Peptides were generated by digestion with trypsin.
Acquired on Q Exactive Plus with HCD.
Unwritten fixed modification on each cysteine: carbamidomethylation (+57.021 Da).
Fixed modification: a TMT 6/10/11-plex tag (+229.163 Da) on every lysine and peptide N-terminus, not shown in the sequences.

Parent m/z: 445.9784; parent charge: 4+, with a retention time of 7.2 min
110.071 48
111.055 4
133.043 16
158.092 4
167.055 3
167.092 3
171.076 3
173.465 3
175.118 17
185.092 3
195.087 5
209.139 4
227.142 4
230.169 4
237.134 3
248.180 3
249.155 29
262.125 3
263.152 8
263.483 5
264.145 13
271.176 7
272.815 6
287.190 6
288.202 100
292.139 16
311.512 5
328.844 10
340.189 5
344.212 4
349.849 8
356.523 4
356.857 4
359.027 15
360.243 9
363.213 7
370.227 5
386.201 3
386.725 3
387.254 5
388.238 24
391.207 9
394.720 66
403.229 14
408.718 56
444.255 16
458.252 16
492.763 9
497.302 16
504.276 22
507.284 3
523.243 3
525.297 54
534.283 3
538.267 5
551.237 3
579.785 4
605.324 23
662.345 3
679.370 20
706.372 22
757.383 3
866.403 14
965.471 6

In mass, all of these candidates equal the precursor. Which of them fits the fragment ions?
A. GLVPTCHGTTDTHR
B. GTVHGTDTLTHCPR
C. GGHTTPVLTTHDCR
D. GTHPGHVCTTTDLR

Choose D, GTHPGHVCTTTDLR.

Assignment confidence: secure
Matched peaks: immonium H (110.071) | immonium C(cam) (133.043) | y1-NH3 (158.092) | int GH-CO (167.092) | y1 (175.118) | int GH (195.087) | int HV-CO (209.139) | cleaved tag (230.169) | int HV (237.134) | b3²⁺ (263.152) | y2-NH3 (271.176) | b6³⁺ (272.815) | b1 (287.190) | y2 (288.202) | int HPG (292.139) | b5²⁺ (340.189) | a2 (360.243) | b2-H2O (370.227) | y3-NH3 (386.201) | b2 (388.238) | int PGHV (391.207) | y3 (403.229) | b6²⁺ (408.718) | b7²⁺ (458.252) | a3 (497.302) | y4 (504.276) | b3-H2O (507.284) | b3 (525.297) | b8²⁺ (538.267) | int PGHVC (551.237) | b9-H2O²⁺ (579.785) | y5 (605.324) | b5 (679.370) | y6 (706.372) | y7 (866.403) | y8 (965.471)